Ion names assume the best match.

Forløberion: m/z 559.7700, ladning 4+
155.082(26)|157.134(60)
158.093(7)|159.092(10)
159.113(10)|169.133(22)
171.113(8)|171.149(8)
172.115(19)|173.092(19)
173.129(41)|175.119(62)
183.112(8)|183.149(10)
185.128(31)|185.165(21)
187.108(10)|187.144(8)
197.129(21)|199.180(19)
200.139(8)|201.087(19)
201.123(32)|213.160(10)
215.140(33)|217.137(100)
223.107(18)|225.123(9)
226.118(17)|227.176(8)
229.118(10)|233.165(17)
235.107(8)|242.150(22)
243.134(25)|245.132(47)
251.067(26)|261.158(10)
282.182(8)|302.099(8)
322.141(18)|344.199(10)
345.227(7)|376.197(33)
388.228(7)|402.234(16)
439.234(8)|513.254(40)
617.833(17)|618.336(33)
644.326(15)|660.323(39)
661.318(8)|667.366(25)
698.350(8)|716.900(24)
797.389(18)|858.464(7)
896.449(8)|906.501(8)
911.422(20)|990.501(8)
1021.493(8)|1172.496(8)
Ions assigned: y1 +R 175.119, y3 +SN 376.197, y4 +H 513.254, y5 +F 660.323, y6 +H 797.389, y7 +N 911.422, b2 +VS 187.108, y1-NH3 158.093, b3-H2O 282.182, a2 159.113
Interpretation: VSIMSYALQAEMNHFHSNR with an M+1 precursor [good, 90%]
Modified residues: none; Cleavages seen: 7 of 18; From protein: Sorting nexin-9 (SNX9, Q9Y5X1); Protein positions: 541-559; Species: Homo sapiens; Measured neutral mass: 2235.051 Da (M+1 peak)

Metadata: Organism: Homo sapiens. The sample: material: colon mucosa biopsy (sigmoid); clinical group: ulcerative colitis (non-inflamed tissue); method: nanoLC C18, Q Exactive Plus, positive DDA, label-free. Enzyme used for proteolysis: trypsin. Method used for fragmentation: HCD.